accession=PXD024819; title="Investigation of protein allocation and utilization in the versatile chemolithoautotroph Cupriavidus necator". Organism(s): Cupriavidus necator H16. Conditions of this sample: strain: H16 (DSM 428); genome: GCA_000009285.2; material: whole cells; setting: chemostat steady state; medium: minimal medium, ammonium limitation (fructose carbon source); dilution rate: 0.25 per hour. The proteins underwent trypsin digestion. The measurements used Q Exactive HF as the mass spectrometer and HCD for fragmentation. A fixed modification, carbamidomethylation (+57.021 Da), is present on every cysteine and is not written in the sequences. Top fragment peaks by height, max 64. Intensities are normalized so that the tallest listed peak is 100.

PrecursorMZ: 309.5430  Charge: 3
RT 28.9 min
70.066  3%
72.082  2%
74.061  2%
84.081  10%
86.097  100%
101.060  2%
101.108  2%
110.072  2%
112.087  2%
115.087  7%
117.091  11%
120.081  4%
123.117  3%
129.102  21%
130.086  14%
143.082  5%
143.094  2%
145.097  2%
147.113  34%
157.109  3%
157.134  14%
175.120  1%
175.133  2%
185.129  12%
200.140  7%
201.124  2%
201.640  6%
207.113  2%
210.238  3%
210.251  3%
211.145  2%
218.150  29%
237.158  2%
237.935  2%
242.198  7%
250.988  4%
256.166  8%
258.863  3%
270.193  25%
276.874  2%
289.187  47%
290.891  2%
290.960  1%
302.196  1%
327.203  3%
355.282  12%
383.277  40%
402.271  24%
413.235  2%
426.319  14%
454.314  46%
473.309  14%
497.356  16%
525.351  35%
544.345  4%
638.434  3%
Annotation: 147.113 y1 +K, 74.061 y1++, 218.150 y2 +A, 289.187 y3 +A, 145.097 y3++, 402.271 y4 +L, 201.640 y4++, 473.309 y5 +A, 237.158 y5++, 544.345 y6 +A, 270.193 b2 +RL, 383.277 b3 +L, 454.314 b4 +A, 525.351 b5 +A, 638.434 b6 +L, 129.102 y1-H2O, 130.086 y1-NH3, 200.140 y2-H2O, 201.124 y2-NH3, 242.198 a2, 355.282 a3, 426.319 a4, 497.356 a5, 115.087 int AA-CO, 143.082 int AA, 157.134 int LA-CO, 185.129 int LA, 256.166 int LAA, 327.203 int AALA, 84.081 imm K-NH3, 86.097 imm L/I, 101.108 imm K, 112.087 imm R-NH3
Proposed peptide: RLLAALAAK 0.99
Modified residues: none
Chemical formula: C42H79N13O10
Cleavages seen: 7 of 8
From protein: Large ribosomal subunit protein uL10 (rplJ, Q0K604)
Termini: one end was not made by the enzyme